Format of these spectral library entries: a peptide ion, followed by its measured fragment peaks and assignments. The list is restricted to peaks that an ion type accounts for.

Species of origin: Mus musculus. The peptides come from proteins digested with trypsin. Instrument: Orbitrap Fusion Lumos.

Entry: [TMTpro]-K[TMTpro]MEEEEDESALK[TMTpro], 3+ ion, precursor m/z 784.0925
305.214	741	whole tag
369.263	109	b1(2+)
451.320	999	y1
499.303	78	b3(2+)
564.403	382	y2
635.440	292	y3
722.473	168	y4
833.506	73	y5-H2O
849.912	100	b9-NH3(2+)
851.515	93	y5
852.521	102	y5 M+1
950.480	73	b11(2+)
1499.753	420	b7
ID confidence: 99%

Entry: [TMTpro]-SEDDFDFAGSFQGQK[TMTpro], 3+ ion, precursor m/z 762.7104
120.081	999	imm(F)
186.087	25	QG internal
191.118	24	FA-CO internal
207.113	63	SF-CO internal
219.113	36	FA internal
235.107	55	SF internal
263.102	93	DF internal
276.134	71	FQ internal
305.214	221	whole tag
364.251	31	a1
392.246	68	b1
451.320	607	y1
521.289	75	b2
562.351	46	y2-NH3
579.378	59	y2
619.372	27	y3-NH3
636.316	118	b3
636.400	366	y3
746.448	27	y4-H2O
747.433	76	y4-NH3
751.342	546	b4
764.458	79	y4
898.410	70	b5
911.527	37	y5
995.426	53	b6-H2O
1013.437	964	b6
1132.507	32	a7
1160.507	83	b7
1231.544	43	b8
1357.587	40	b10-H2O
ID confidence: 99%

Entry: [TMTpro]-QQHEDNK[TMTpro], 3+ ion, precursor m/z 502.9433
110.071	952	imm(H)
239.114	46	HE-CO internal
249.098	124	HE-H2O internal
266.125	51	QH internal
267.109	78	HE internal
305.214	368	whole tag
341.186	65	b3-NH3(2+)
349.699	179	b3(2+)
405.278	135	a1
414.220	87	b4(2+)
433.273	809	b1
451.320	308	y1
471.734	140	b5(2+)
473.749	52	y5(2+)
533.337	205	a2
561.331	999	b2
565.363	289	y2
670.395	492	a3
680.389	301	y3
698.390	95	b3
791.423	65	y4-H2O
809.432	206	y4
942.459	60	b5
946.491	74	y5
ID confidence: 99%

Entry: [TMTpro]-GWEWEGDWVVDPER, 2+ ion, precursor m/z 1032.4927
158.092	24	y1-NH3
159.091	69	imm(W)
175.118	371	y1
185.092	23	DP-CO internal
199.107	50	PE-CO internal
213.086	20	DP internal
227.102	73	PE internal
287.135	28	y2-NH3
304.161	25	y2
305.214	92	whole tag
362.236	77	b1
383.203	48	y3-H2O
384.187	142	y3-NH3
401.214	999	y3
520.319	23	a2
548.316	36	b2
677.358	101	b3
845.432	22	b4-H2O
900.455	188	y7
1164.526	99	b7
ID confidence: 99%